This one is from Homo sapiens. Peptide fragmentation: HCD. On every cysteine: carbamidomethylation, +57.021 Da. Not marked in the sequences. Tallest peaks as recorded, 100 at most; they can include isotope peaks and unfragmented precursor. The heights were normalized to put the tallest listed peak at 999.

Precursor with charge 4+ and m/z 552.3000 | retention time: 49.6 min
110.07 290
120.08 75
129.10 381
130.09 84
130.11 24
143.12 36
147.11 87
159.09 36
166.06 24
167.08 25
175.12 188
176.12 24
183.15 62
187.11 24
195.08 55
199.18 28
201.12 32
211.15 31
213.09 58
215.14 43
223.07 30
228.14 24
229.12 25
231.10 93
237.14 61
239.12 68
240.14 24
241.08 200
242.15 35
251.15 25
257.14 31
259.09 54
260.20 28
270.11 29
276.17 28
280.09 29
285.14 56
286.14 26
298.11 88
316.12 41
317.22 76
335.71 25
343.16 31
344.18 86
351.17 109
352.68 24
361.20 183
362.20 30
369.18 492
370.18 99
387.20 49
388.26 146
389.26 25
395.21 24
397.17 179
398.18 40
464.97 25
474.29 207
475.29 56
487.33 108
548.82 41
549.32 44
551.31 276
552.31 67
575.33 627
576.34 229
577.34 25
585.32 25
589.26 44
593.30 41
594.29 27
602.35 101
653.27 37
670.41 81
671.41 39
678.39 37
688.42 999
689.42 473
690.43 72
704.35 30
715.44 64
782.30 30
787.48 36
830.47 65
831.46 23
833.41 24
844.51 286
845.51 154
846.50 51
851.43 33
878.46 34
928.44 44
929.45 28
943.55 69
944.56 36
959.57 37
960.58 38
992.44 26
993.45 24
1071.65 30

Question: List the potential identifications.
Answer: GTVHTHAFHFKLDLDVAGLK
Est. probability: 0.99
Lower-ranked matches: none

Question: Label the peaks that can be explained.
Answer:
| m/z | ion |
|---|---|
| 110.07 | imm H |
| 120.08 | imm F |
| 129.10 | y1-H2O |
| 130.09 | y1-NH3 |
| 130.11 | y1-H2O 13C |
| 147.11 | y1 |
| 240.14 | b3-H2O |
| 260.20 | y2 |
| 317.22 | y3 |
| 352.68 | b7++ |
| 388.26 | y4 |
| 389.26 | y4 13C |
| 395.21 | b4 |
| 487.33 | y5 |
| 585.32 | y6-NH3 |
| 602.35 | y6 |
| 678.39 | y12++ |
| 704.35 | b7 |
| 715.44 | y7 |
| 830.47 | y8 |
| 833.41 | b8-H2O |
| 851.43 | b8 |
| 943.55 | y9 |
| 944.56 | y9 13C |
| 1071.65 | y10 |

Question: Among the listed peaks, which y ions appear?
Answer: y1, y2, y3, y4, y5, y6, y7, y8, y9, y10 and y12.

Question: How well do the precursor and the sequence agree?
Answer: With a calculated m/z of 552.2996, the error comes to +0.6 ppm.

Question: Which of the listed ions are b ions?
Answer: b4, b7 and b8.

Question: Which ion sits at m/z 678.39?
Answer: That's y12++ at m/z 678.39, in other words the last 12 residues (HFKLDLDVAGLK), charge 2+.